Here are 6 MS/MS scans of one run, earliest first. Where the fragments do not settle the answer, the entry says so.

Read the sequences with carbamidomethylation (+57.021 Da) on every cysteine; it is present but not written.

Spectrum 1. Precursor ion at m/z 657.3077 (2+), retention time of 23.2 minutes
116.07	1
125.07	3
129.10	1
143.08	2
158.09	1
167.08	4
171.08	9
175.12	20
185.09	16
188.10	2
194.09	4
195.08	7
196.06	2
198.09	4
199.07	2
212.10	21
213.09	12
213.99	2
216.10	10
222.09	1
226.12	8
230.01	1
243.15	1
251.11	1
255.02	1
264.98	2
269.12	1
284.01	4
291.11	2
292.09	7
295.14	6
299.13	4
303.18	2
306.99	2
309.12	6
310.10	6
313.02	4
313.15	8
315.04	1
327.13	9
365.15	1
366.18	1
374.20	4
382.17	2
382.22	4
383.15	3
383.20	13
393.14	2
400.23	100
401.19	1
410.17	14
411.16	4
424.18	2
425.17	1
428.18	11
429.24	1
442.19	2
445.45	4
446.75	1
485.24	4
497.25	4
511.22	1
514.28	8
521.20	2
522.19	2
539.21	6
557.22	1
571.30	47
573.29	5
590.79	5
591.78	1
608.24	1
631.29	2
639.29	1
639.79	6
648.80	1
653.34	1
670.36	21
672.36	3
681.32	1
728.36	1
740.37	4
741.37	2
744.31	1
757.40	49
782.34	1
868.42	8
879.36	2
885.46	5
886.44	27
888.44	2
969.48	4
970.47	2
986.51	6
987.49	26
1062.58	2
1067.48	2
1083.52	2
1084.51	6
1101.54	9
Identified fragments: 175.12 y(1) +R; 303.18 y(2) +Q; 400.23 y(3) +P; 514.28 y(4) +N; 571.30 y(5) +G; 670.36 y(6) +V; 757.40 y(7) +S; 886.44 y(8) +Q[Deamidated]; 987.49 y(9) +T; 1101.54 y(10) +N; 213.09 b(2) +DP; 327.13 b(3) +N; 428.18 b(4) +T; 557.22 b(5) +Q[Deamidated]; 158.09 y(1)-NH3; 382.22 y(3)-H2O; 383.20 y(3)-NH3; 497.25 y(4)-NH3; 653.34 y(6)-NH3; 740.37 y(7)-NH3; 868.42 y(8)-H2O; 969.48 y(9)-H2O; 485.24 y(9)-H2O++; 1083.52 y(10)-H2O; 590.79 y(11)-H2O++; 195.08 b(2)-H2O; 309.12 b(3)-H2O; 310.10 b(3)-NH3; 410.17 b(4)-H2O; 539.21 b(5)-H2O; 782.34 b(8)-H2O; 185.09 a(2); 299.13 a(3); 648.80 parent-NH3++; 188.10 internal-NT-CO; 198.09 internal-NT-H2O; 212.10 internal-PN; 216.10 internal-NT; 226.12 internal-PQ; 269.12 internal-GNP; 295.14 internal-PNT-H2O; 313.15 internal-PNT; 442.19 internal-PNTQ[Deamidated]
Putative IDs:
- DPNTQ[Deamidated]SVGNPQR [very high]
Formula: C52H84N18O22; Matched intensity: 79%; Source protein: GTPase Era, mitochondrial (ERAL1, O75616); Location: 285-296; Observed mass: 1312.601 Da

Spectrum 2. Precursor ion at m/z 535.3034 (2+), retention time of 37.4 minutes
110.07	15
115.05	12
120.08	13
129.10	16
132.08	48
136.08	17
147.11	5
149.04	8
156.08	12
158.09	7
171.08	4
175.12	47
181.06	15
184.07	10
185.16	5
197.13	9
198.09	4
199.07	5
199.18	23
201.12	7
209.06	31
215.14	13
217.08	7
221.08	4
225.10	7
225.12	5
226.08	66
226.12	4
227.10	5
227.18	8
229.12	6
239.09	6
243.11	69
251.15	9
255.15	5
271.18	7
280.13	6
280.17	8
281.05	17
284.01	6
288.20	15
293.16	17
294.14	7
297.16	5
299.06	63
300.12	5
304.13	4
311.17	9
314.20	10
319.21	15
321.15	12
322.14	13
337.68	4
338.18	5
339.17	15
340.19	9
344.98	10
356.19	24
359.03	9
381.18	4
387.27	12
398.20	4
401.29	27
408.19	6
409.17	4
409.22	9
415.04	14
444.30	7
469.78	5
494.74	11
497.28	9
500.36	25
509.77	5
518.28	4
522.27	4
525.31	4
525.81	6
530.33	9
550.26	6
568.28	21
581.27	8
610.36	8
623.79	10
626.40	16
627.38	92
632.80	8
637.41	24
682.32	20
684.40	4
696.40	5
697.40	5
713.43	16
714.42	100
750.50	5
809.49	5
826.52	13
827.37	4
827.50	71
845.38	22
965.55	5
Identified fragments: 175.12 y(1) +R; 288.20 y(2) +L; 401.29 y(3) +L; 530.33 y(4) +Q[Deamidated]; 627.38 y(5) +P; 314.20 y(5)++; 714.42 y(6) +S; 827.50 y(7) +L; 243.11 b(2) +NQ; 356.19 b(3) +L; 158.09 y(1)-NH3; 271.18 y(2)-NH3; 610.36 y(5)-NH3; 696.40 y(6)-H2O; 809.49 y(7)-H2O; 225.10 b(2)-H2O; 226.08 b(2)-NH3; 338.18 b(3)-H2O; 339.17 b(3)-NH3; 199.18 internal-LL-CO; 201.12 internal-LS; 227.10 internal-PQ[Deamidated]; 227.18 internal-LL
Putative IDs:
- NQLSPQ[Deamidated]LLR [very high]
Formula: C46H80N14O15; Matched intensity: 43%; Source protein: GTPase Era, mitochondrial (ERAL1, O75616); Location: 213-221; Observed mass: 1068.592 Da

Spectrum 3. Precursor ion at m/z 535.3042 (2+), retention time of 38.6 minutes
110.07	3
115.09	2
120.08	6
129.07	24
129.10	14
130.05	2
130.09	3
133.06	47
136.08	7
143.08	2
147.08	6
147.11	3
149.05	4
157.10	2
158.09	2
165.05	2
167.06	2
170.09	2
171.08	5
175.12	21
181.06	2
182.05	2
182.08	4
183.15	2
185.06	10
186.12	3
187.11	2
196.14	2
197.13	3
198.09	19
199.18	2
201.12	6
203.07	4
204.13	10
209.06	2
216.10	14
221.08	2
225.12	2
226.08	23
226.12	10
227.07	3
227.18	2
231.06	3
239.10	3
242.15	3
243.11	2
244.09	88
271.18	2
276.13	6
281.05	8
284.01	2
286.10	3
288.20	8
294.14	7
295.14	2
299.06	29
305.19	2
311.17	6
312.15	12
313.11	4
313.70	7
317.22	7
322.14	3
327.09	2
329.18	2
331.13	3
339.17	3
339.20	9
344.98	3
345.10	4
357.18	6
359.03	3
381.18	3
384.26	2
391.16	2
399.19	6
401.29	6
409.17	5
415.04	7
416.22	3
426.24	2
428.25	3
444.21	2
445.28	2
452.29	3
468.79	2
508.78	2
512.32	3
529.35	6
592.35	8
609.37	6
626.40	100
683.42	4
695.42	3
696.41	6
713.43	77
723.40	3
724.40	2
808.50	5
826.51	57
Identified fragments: 175.12 y(1) +R; 288.20 y(2) +L; 401.29 y(3) +L; 529.35 y(4) +Q; 626.40 y(5) +P; 313.70 y(5)++; 713.43 y(6) +S; 826.51 y(7) +L; 244.09 b(2) +N[Deamidated]Q; 357.18 b(3) +L; 444.21 b(4) +S; 158.09 y(1)-NH3; 271.18 y(2)-NH3; 384.26 y(3)-NH3; 512.32 y(4)-NH3; 609.37 y(5)-NH3; 305.19 y(5)-NH3++; 695.42 y(6)-H2O; 696.41 y(6)-NH3; 808.50 y(7)-H2O; 468.79 y(8)-H2O++; 226.08 b(2)-H2O; 227.07 b(2)-NH3; 339.17 b(3)-H2O; 216.10 a(2); 329.18 a(3); 199.18 internal-LL-CO; 201.12 internal-LS; 226.12 internal-PQ; 227.18 internal-LL; 242.15 internal-QL; 339.20 internal-PQL; 426.24 internal-QLSP; 452.29 internal-PQLL
Putative IDs:
- N[Deamidated]QLSPQLLR [moderate]
- NQ[Deamidated]LSPQLLR [very low]
Source protein: GTPase Era, mitochondrial (ERAL1, O75616); Location: 213-221; Observed mass: 1068.594 Da

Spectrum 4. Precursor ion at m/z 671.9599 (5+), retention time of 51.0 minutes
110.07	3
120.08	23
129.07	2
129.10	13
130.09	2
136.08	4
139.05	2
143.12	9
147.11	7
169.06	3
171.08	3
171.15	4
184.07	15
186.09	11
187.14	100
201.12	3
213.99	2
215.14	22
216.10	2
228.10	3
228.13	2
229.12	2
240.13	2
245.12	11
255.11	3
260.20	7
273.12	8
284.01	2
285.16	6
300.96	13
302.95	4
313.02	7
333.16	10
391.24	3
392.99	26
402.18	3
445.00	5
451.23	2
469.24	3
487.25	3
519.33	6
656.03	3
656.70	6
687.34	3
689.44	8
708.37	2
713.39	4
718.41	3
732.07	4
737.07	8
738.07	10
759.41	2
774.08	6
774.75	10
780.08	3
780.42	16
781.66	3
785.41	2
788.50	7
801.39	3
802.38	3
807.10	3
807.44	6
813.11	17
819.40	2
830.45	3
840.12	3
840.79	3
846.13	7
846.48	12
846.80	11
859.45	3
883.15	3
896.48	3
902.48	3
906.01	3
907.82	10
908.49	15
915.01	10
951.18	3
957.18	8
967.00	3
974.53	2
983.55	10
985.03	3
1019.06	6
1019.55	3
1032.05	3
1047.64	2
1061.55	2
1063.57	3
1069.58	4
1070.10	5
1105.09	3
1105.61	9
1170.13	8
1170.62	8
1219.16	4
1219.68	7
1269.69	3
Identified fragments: 147.11 y(1) +K; 260.20 y(2) +L; 391.24 y(3) +M; 519.33 y(4) +K; 689.44 y(6) +AV; 788.50 y(7) +V; 1047.64 y(9) +MK; 915.01 y(17)++; 983.55 y(18)++ +H; 656.03 y(18)+++; 1019.06 y(19)++ +A; 1069.58 y(20)++ +T; 713.39 y(20)+++; 1105.09 y(21)++ +A; 737.07 y(21)+++; 780.08 y(22)+++ +E; 1219.16 y(23)++ +V; 813.11 y(23)+++; 846.13 y(24)+++ +V; 907.82 y(26)+++ +GQ; 215.14 b(2) +TL; 487.25 b(6); 819.40 b(9) +FGQ; 129.10 y(1)-H2O; 130.09 y(1)-NH3; 906.01 y(17)-H2O++; 974.53 y(18)-H2O++; 469.24 b(6)-H2O; 801.39 b(9)-H2O; 802.38 b(9)-NH3; 187.14 a(2); 129.07 internal-GA; 186.09 internal-GQ; 201.12 internal-LS; 216.10 internal-SQ; 228.13 internal-QV; 229.12 internal-VE; 273.12 internal-GSGA; 285.16 internal-GQV; 333.16 internal-FGQ; 110.07 immonium H; 120.08 immonium F; 780.42 y(22)+++ M+1; 846.48 y(24)+++ M+1
Putative IDs:
- TLGSGAFGQVVEATAHGLSHSQATMKVAVKMLK as its M+1 isotope [high]
Formula: C146H244N42O44S2; Matched intensity: 56%; Source protein: Platelet-derived growth factor receptor beta (PDGFRB, P09619); Location: 605-637; Observed mass: 3354.763 Da (M+1 peak)

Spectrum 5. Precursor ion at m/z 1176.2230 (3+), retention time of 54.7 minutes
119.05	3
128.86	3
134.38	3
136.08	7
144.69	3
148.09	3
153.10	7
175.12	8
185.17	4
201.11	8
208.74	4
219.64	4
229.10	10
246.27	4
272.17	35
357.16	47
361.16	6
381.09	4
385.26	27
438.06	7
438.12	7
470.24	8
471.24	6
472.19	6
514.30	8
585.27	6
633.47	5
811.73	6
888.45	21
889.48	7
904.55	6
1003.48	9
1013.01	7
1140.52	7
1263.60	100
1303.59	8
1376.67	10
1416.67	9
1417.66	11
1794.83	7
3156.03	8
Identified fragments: 175.12 y(1) +R; 272.17 y(2) +P; 385.26 y(3) +L; 514.30 y(4) +E; 888.45 y(7) +STW; 1003.48 y(8) +D; 1263.60 y(10) +PY; 1376.67 y(11) +L; 1140.52 b(11); 1303.59 b(12) +Y; 1416.67 b(13) +I; 185.17 a(2); 201.11 internal-PM-CO; 229.10 internal-PM; 357.16 internal-PMQ; 470.24 internal-PMQL; 472.19 internal-DPMQ; 136.08 immonium Y; 1417.66 b(13) M+1
Putative IDs:
- VIESVSSDGHEYIYVDPMQLPYDSTWELPR as its M+1 isotope [high]
Formula: C159H233N37O52S; Matched intensity: 75%; Source protein: Platelet-derived growth factor receptor beta (PDGFRB, P09619); Location: 568-597; Observed mass: 3525.647 Da (M+1 peak)

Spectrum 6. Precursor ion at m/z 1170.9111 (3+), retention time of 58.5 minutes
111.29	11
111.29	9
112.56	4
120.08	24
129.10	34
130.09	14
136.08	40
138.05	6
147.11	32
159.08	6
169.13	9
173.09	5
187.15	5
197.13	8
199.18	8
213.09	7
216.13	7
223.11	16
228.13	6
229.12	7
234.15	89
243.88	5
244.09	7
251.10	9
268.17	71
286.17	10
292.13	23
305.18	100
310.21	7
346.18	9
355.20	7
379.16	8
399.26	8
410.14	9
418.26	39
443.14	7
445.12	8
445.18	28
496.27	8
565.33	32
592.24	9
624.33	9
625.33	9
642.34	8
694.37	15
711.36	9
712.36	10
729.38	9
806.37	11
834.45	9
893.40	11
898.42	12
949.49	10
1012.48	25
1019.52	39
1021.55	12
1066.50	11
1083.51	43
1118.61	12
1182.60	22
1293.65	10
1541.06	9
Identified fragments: 147.11 y(1) +K; 234.15 y(2) +S; 305.18 y(3) +A; 418.26 y(4) +L; 565.33 y(5) +F; 694.37 y(6) +E; 898.42 y(8) +GM[Oxidation]; 1012.48 y(9) +N; 1083.51 y(10) +A; 1182.60 y(11) +V; 173.09 b(2) +AT; 286.17 b(3) +L; 399.26 b(4) +I; 642.34 b(6) +NE; 729.38 b(7) +S; 129.10 y(1)-H2O; 130.09 y(1)-NH3; 216.13 y(2)-H2O; 1066.50 y(10)-NH3; 268.17 b(3)-H2O; 496.27 b(5)-NH3; 624.33 b(6)-H2O; 625.33 b(6)-NH3; 711.36 b(7)-H2O; 712.36 b(7)-NH3; 1021.55 b(10)-NH3; 159.08 internal-AS; 169.13 internal-PV-CO; 197.13 internal-PV; 223.11 internal-SY-CO; 228.13 internal-IN; 229.12 internal-DL; 244.09 internal-NE; 251.10 internal-SY; 292.13 internal-YQ; 310.21 internal-PVL; 379.16 internal-SYQ; 410.14 internal-YMD; 120.08 immonium F; 136.08 immonium Y
Putative IDs:
- ATLINESPVLSYMDLVGFSYQVANGM[Oxidation]EFLASK [high]
Formula: C158H244N36O50S2; Matched intensity: 78%; Source protein: Platelet-derived growth factor receptor beta (PDGFRB, P09619); Location: 789-820; Observed mass: 3509.711 Da

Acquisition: Source organism: Homo sapiens. Protease: trypsin. Precursors were fragmented using HCD.